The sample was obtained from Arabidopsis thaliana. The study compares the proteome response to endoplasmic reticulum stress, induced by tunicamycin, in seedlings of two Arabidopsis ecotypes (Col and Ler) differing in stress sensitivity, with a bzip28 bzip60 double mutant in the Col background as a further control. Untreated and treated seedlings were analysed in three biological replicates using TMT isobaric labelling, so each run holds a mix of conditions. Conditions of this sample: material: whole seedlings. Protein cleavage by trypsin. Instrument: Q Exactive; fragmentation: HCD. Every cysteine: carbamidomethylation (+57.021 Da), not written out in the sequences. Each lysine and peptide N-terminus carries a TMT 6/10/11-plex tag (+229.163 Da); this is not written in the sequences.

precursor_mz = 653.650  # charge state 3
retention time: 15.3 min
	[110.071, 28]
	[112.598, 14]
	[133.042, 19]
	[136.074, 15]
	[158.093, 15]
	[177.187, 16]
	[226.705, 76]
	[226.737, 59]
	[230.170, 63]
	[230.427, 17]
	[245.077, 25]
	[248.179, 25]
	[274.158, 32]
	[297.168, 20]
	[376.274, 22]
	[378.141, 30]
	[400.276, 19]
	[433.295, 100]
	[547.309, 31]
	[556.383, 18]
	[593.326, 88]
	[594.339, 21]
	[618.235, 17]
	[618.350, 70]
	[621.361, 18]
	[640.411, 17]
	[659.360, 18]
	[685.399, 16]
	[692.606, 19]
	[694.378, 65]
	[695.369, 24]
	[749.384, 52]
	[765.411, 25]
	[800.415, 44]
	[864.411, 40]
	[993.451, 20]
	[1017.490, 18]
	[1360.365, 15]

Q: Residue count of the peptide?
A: It contains 14 residues.

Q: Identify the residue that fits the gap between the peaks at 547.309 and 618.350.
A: They sit 71.041 apart, and that matches alanine (A) (residue mass 71.037).

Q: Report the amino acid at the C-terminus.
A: K, lysine.

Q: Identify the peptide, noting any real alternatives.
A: {"GIM(ox)AMDESNATCGK": 0.99}

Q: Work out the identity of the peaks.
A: 376.27 = y1+, 433.30 = y2+, 593.33 = y3+, 297.17 = y3++, 694.38 = y4+, 765.41 = y5+, 400.28 = b2+, 547.31 = b3+, 618.35 = b4+, 749.38 = b5+, 864.41 = b6+, 993.45 = b7+, 800.42 = b6-CH4SO+, 245.08 = int. DE, 133.04 = imm. C(cam), 230.17 = whole tag, 594.34 = y3+ 13C

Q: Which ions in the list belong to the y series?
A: y1, y2, y3, y4 and y5.

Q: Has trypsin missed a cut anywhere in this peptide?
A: Missed cleavages: none.